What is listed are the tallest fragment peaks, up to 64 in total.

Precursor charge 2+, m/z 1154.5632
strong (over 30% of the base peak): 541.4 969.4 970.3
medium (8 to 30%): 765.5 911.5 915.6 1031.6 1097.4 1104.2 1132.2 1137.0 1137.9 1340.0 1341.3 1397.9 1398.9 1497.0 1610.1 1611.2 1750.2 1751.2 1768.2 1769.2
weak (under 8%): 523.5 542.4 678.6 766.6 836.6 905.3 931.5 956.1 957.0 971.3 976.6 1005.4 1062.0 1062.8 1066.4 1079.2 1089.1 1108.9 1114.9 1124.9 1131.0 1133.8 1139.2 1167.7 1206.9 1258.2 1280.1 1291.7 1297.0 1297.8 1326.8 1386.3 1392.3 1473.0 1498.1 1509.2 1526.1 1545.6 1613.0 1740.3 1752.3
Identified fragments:
541.4: y5+
678.6: y6+ +H
765.5: y7+ +S
836.6: y8+ +A
1167.7: y10+ +W[Dioxidation]L
1297.0: y11+ +E
1397.9: y12+ +T
1497.0: y13+ +V
1610.1: y14+ +L
1005.4: y18++
1062.0: y19++ +I
1097.4: y20++ +A
911.5: b9+
1473.0: b13+
1768.2: b16+ +ASH
523.5: y5-H2O+
1526.1: b14-H2O+
1613.0: b15-H2O+
1750.2: b16-H2O+
542.4: y5+ iso1
766.6: y7+ iso1
1297.8: y11+ iso1
1398.9: y12+ iso1
1498.1: y13+ iso1
1611.2: y14+ iso1
1751.2: b16-H2O+ iso1
1769.2: b16+ iso1
What it could be:
1) DAIGNDILVTEW[Dioxidation]LASHPPGDR - 90%
Modified residues: dioxidation on W12; Molecular formula: C100H154N28O35; Calculated monoisotopic mass: 2307.1131 Da; Error: -0.6 ppm; Intensity explained: 45%; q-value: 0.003; Residues the ladder does not order: G4-I7, W12-L13, P17-R21

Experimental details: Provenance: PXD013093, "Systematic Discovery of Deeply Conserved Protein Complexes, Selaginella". The sample under study is from Selaginella moellendorffii. Sample conditions: run type: fraction series; material: green tissue; extract: native protein extract, size exclusion chromatography; fraction: SEC fraction 12. The sample was digested using trypsin. Acquired on Orbitrap Fusion Lumos. Expect fragment mass errors of up to 0.5 m/z.